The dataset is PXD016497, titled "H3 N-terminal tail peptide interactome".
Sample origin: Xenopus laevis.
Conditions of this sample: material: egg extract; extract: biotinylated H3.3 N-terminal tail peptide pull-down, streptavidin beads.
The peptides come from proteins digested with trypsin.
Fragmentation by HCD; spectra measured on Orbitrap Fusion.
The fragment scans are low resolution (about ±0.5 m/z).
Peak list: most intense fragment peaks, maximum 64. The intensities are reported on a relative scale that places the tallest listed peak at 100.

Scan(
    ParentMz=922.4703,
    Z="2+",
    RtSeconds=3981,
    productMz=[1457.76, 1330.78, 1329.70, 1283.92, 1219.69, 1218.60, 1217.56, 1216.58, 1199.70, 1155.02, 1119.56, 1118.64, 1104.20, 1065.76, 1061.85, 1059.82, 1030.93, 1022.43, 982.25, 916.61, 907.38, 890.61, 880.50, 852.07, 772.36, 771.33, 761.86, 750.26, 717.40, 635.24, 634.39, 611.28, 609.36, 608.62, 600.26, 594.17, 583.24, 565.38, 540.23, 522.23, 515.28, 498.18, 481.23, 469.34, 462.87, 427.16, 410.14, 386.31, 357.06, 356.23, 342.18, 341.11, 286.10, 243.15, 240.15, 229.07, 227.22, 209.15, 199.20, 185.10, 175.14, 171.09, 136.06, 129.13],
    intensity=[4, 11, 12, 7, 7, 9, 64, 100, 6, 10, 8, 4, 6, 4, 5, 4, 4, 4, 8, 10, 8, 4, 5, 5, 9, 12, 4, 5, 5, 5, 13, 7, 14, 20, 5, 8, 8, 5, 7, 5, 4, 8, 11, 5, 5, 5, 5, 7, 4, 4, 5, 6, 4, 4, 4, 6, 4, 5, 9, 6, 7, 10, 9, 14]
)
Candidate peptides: {"ASNNGALPPDLSYIANAR": 0.90}
Molecular formula: C79H126N24O27
Backbone bonds with an ion: 5 of 17
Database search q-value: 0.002
Precursor neutral mass: 1842.926 Da
Explained peaks: y11 1216.58, y11 13C 1217.56, y11++ 608.62, y12 1329.70, y12 13C 1330.78, Imm-Y 136.06, b6-NH3 498.18, y8 907.38, b7-NH3 611.28, y1 175.14, y2-NH3 229.07, b5-NH3 427.16, a7 600.26, y14 1457.76, b6 515.28